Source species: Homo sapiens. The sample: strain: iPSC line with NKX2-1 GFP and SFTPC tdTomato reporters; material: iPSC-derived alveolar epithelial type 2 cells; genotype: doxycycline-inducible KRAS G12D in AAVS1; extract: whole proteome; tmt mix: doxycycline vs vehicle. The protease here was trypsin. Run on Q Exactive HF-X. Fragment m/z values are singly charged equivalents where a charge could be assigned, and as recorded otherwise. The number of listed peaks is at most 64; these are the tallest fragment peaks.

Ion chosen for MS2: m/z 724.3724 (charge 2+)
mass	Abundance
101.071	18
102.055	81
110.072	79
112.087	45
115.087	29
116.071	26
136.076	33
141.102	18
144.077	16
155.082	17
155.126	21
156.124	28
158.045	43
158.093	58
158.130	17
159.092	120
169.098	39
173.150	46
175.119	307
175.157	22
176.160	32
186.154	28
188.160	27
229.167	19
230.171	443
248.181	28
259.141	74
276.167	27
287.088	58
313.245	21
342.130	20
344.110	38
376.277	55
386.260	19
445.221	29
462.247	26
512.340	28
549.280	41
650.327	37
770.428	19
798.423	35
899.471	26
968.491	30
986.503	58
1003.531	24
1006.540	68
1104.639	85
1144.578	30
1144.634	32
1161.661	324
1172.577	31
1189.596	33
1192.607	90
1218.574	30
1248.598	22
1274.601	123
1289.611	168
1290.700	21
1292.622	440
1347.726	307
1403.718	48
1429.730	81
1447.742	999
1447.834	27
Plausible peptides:
1. [TMT6plex]-GEGPK[Succinyl]TSWTR, probability 85%
PTMs: a TMT 6/10/11-plex tag on the N-terminus and succinylation on K5
Molecular formula: C60[13C]4H99N16[15N]O21
Calculated monoisotopic mass: 1446.7306 Da
Intensity explained: 47%
Backbone bonds with an ion: 5 of 9
Protein: Cellular retinoic acid-binding protein 2 (CRABP2, P29373)
Position in protein: 103-112
Organism: Homo sapiens
Neutral mass: 1446.730 Da
Residues the ladder does not order: G1-K5
Fragment matches:
1447.74,parent
230.17,cleaved tag
175.12,y1
159.09,immonium W
102.06,immonium E
259.14,y2-NH3
158.09,y1-NH3
986.50,b7
112.09,immonium R-NH3
549.28,y4
650.33,y5
798.42,b5
1172.58,b8
968.49,b7-H2O
445.22,y3-NH3
276.17,y2
462.25,y3
899.47,b6
770.43,a5